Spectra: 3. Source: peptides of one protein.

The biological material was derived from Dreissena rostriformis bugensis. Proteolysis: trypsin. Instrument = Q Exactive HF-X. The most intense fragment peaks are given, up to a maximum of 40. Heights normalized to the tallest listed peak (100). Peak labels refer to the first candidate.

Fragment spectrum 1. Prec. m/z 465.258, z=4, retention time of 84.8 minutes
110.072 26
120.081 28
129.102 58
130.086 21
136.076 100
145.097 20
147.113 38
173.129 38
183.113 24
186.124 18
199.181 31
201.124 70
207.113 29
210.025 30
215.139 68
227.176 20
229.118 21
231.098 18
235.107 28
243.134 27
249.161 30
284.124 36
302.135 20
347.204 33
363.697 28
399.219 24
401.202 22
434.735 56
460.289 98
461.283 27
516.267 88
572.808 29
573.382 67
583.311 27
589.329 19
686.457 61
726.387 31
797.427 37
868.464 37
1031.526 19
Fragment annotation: y1 (147.113); y5 (589.329); y6 (726.387); y6++ (363.697); y7 (797.427); y7++ (399.219); y8 (868.464); y8++ (434.735); y9 (1031.526); y9++ (516.267); y10++ (572.808); b3 (302.135); b4 (401.202); y1-H2O (129.102); y1-NH3 (130.086); b3-H2O (284.124); b6-H2O (583.311); a2 (145.097); internal LS-CO (173.129); internal LS-H2O (183.113); internal GK (186.124); internal LL-CO (199.181); internal LS (201.124); internal YA-CO (207.113); internal LL (227.176); internal EV (229.118); internal TE (231.098); internal YA (235.107); imm. H (110.072); imm. Y (136.076)
Call: ATEVLSLLYAAHQEGKK (high, 99%)

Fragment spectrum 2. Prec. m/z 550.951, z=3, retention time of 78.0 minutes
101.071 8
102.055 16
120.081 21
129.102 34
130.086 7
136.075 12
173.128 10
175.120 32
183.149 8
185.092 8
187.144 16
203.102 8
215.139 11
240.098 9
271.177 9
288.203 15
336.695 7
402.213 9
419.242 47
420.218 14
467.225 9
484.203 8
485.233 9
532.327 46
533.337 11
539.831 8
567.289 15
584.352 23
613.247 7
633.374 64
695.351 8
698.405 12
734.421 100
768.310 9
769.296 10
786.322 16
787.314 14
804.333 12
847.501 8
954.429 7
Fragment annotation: y1 (175.120); y2 (288.203); y3 (419.242); y4 (532.327); y5 (633.374); y6 (734.421); y7 (847.501); b7 (804.333); y2-NH3 (271.177); y3-NH3 (402.213); b4-NH3 (484.203); b5-NH3 (613.247); b7-H2O (786.322); b7-NH3 (787.314); a1 (101.071); internal TT-H2O (185.092); internal IT-CO (187.144); internal TT (203.102); internal IT (215.139); imm. E (102.055)
Call: QDKEESSITTIMIR (high, 99%)

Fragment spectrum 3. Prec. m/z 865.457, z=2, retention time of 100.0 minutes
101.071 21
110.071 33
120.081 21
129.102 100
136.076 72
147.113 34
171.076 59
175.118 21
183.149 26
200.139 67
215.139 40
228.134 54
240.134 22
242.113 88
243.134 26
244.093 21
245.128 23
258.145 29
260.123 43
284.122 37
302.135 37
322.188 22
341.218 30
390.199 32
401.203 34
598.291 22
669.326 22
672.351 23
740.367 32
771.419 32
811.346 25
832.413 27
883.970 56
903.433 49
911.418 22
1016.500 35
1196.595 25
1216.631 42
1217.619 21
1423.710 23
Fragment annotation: y1 (147.113); y5 (598.291); y6 (669.326); y7 (740.367); y8 (903.433); y9 (1016.500); y11 (1216.631); b3 (302.135); b4 (401.203); y1-H2O (129.102); b3-H2O (284.122); imm. Q (101.071); imm. H (110.071); imm. Y (136.076)
Call: ATEVLSLLYAAHQEGK (high, 99%)

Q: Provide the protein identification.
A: T-complex protein 1 subunit theta (DPMN_046421, A0A9D4I0I3, Dreissena polymorpha).

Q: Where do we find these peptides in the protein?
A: QDKEESSITTIMIR (311-324), ATEVLSLLYAAHQEGK (406-421), ATEVLSLLYAAHQEGKK (406-422).

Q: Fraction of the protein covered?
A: 31 of 492 residues, which is 6%.